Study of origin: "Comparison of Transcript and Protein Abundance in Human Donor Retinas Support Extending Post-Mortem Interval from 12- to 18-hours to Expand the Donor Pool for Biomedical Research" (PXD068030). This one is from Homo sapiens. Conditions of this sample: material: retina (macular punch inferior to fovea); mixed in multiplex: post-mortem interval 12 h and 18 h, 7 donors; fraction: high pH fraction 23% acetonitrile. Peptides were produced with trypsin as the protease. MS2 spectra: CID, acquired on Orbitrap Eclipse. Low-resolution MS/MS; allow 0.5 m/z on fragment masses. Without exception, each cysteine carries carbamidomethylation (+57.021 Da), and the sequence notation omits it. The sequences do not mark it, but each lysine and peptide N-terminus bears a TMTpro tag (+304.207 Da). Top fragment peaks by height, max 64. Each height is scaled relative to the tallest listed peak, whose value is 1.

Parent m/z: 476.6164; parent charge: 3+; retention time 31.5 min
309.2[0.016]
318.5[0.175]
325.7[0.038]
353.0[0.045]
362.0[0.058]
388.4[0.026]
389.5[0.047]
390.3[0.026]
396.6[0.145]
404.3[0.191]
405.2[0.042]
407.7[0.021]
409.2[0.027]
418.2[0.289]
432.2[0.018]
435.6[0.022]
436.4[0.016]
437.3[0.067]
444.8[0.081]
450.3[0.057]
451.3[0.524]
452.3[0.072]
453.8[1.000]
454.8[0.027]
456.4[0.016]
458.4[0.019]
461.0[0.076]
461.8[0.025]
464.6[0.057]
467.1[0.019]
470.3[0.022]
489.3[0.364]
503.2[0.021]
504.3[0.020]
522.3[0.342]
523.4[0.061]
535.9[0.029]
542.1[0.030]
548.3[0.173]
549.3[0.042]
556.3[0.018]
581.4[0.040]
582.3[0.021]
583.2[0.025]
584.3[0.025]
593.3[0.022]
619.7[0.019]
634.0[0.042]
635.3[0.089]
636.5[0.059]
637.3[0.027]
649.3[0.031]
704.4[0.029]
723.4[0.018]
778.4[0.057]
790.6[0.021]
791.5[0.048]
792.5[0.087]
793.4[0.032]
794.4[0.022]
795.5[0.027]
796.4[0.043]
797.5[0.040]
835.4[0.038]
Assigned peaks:
m/z 451.3: y(1) +K
m/z 522.3: y(2) +A
m/z 593.3: y(3) +A
m/z 404.3: b(1) +V
m/z 649.3: b(4) +SSA
m/z 778.4: b(5) +E
m/z 835.4: b(6) +G
m/z 418.2: b(6)²⁺
m/z 453.8: b(7)²⁺ +A
m/z 489.3: b(8)²⁺ +A
m/z 444.8: b(7)-H2O²⁺
m/z 405.2: b(1) 13C
m/z 452.3: y(1) 13C
m/z 523.4: y(2) 13C
First choice: VSSAEGAAK (99%)
Mods: only the fixed ones; Calculated mass: 1426.8277 Da; Mass error: -0.2 ppm; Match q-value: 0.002; From protein: Non-histone chromosomal protein HMG-14 (HMGN1, P05114); Neutral mass: 1426.827 Da; Order not fixed by the main ion series: S2-A4